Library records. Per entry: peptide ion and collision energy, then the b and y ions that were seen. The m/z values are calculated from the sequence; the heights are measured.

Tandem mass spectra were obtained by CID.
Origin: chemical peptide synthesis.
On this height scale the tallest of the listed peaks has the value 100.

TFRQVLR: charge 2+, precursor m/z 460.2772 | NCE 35
175.119 65 y1
249.123 7 b2
258.169 1 y4²⁺
267.145 1 b4²⁺
288.203 13 y2
316.679 1 b5²⁺
336.219 19 y5²⁺
373.221 1 b6²⁺
387.271 18 y3
405.224 17 b3
409.753 15 y6²⁺
515.330 53 y4
533.283 9 b4
632.352 37 b5
671.431 1 y5
745.436 100 b6

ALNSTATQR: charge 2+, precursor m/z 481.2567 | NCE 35
175.119 93 y1
185.128 12 b2
238.135 2 y4²⁺
288.659 4 y5²⁺
299.171 4 b3
303.178 13 y2
386.203 20 b4
389.196 10 y7²⁺
404.225 84 y3
445.738 23 y8²⁺
487.251 4 b5
558.288 21 b6
576.310 43 y5
659.336 19 b7
663.342 17 y6
777.385 23 y7
787.394 100 b8

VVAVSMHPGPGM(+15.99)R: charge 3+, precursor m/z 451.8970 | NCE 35
175.119 1 y1
199.144 100 b2
238.618 1 y4²⁺
267.129 1 y5²⁺
270.181 21 b3
315.655 14 y6²⁺
322.154 1 y2
362.694 2 b7²⁺
369.250 12 b4
379.176 1 y3
384.185 5 y7²⁺
411.221 1 b8²⁺
439.731 7 b9²⁺
456.282 1 b5
476.229 1 y4
488.258 1 b10²⁺
493.221 63 y9²⁺
516.768 2 b11²⁺
533.250 1 y5
542.755 64 y10²⁺
590.286 1 b12²⁺
627.808 50 y12²⁺
630.303 15 y6
724.381 4 b7
767.362 1 y7
821.434 1 b8
878.455 1 b9
898.402 1 y8